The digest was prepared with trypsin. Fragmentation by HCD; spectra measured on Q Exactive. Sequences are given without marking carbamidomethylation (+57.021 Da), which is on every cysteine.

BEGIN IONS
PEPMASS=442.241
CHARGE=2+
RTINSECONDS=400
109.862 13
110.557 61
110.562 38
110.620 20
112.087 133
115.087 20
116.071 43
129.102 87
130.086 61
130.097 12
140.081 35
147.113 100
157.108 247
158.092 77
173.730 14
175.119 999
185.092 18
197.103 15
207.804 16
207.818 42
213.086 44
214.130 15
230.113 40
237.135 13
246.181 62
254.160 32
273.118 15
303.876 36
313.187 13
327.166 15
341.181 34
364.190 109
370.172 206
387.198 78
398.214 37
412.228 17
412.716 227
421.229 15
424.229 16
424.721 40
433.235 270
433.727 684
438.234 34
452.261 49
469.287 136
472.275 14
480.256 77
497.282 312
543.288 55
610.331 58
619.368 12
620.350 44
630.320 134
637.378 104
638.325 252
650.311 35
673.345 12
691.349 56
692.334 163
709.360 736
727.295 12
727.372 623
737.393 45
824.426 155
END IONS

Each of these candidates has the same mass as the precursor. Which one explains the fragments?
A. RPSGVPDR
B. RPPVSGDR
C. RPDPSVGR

Option A, RPSGVPDR.

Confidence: 99%
Peak labels:
112.087	R-NH3 immonium
157.108	y1-H2O
158.092	y1-NH3
175.119	y1
185.092	int. PS
213.086	int. PD
237.135	b2-NH3
254.160	b2
273.118	y2-NH3
341.181	int. PSGV
364.190	y7 2+
370.172	y3-NH3
387.198	y3
398.214	b4
433.235	p-H2O 2+
433.727	p-NH3 2+
438.234	int. PSGVP
469.287	a5
480.256	b5-NH3
497.282	b5
543.288	y5
630.320	y6
691.349	b7-H2O
692.334	b7-NH3
709.360	b7
727.372	y7